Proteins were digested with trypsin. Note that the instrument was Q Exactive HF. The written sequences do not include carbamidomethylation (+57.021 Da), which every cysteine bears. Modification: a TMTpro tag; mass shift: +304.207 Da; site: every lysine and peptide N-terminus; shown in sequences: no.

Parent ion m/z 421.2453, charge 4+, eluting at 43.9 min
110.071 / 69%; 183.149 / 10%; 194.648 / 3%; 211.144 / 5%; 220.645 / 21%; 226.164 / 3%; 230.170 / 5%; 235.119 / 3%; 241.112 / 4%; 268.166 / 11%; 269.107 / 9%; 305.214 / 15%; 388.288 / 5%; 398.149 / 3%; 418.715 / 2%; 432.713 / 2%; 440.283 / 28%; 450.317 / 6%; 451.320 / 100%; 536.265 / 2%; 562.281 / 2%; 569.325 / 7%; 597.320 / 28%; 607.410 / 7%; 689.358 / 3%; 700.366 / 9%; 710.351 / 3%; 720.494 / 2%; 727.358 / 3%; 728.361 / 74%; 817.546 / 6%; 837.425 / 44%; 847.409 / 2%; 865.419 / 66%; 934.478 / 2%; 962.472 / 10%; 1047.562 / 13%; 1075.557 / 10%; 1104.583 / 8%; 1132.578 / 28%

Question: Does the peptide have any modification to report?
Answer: The answer is no.

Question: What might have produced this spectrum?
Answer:
1. YEMHPLGVK (99%)

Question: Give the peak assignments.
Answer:
y1: 451.320
y1(2+): 226.164
y3: 607.410
y4: 720.494
y5: 817.546
b2: 597.320
b3: 728.361
b4: 865.419
b5: 962.472
b6: 1075.557
b7: 1132.578
b3-H2O: 710.351
b4-H2O: 847.409
a1: 440.283
a2: 569.325
a3: 700.366
a4: 837.425
a5: 934.478
a6: 1047.562
a7: 1104.583
int. PL-CO: 183.149
int. PL: 211.144
int. HP: 235.119
int. MH-CO: 241.112
int. PLG: 268.166
int. MH: 269.107
int. EMH: 398.149
immonium H: 110.071
cleaved tag: 305.214

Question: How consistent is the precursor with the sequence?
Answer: Calculation gives m/z 421.2452, hence an error of +0.1 ppm.